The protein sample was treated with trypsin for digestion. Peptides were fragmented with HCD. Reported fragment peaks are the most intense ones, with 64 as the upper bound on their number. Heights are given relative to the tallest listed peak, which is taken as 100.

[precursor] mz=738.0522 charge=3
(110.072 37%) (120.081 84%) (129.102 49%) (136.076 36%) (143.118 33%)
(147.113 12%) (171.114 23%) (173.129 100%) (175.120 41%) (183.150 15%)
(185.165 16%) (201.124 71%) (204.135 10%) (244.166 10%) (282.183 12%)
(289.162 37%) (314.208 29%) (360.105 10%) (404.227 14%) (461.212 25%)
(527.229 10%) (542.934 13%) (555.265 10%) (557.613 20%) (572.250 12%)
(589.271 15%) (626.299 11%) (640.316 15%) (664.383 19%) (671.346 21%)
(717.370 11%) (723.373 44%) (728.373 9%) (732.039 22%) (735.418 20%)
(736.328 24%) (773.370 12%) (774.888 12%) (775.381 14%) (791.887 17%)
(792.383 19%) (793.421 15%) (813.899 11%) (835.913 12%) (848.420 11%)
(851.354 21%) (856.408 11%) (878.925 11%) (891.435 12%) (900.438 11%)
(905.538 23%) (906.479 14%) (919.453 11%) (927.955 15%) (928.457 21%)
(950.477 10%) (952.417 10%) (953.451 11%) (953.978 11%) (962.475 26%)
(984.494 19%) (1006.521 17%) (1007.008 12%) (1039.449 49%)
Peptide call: TVLVEPTSGNTGIGLAFIAASR and a potassium ion in place of a proton (+37.956 Da), position not fixed by the fragments [tentative]
Fragment ions:
120.081	imm(F)
173.129	a2
175.120	y1
201.124	b2
314.208	b3
404.227	y4
664.383	y6
671.346	y20+++
735.418	y7
891.435	y18-H2O++
900.438	y18++
1006.521	y20++